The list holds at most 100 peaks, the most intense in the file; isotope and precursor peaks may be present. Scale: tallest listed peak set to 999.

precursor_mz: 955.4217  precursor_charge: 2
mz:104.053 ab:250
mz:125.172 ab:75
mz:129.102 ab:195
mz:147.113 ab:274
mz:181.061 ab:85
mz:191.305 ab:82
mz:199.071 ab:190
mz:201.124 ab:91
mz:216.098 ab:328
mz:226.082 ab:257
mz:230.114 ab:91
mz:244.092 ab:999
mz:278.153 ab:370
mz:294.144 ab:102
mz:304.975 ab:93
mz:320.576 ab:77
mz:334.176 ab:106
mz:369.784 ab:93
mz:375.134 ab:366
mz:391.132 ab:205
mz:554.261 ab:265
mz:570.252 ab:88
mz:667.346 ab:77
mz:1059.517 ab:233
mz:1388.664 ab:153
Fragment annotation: 147.113 (y1); 278.153 (y2); 554.261 (y4); 667.346 (y5); 1059.517 (y8); 1388.664 (y11); 244.092 (b2); 375.134 (b3); 129.102 (y1-H2O); 226.082 (b2-H2O); 216.098 (a2); 230.114 (internal TQ); 104.053 (imm. M)
Call: NEMM[Oxidation]DTITQYIFEMK, tentative; or NEM[Oxidation]MDTITQYIFEMK, tentative
Same sequence; the site is what is uncertain.
From protein: 3'-5' exoribonuclease YhaM (yhaM, O07521)
Location: 110-124
Neutral mass: 1908.829 Da

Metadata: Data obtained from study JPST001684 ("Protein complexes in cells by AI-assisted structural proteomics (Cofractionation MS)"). The origin of the sample is Bacillus subtilis subsp. subtilis str. 168. Conditions of this sample: strain: 168. The digestion used trypsin. The experiment used Q Exactive as its mass spectrometer.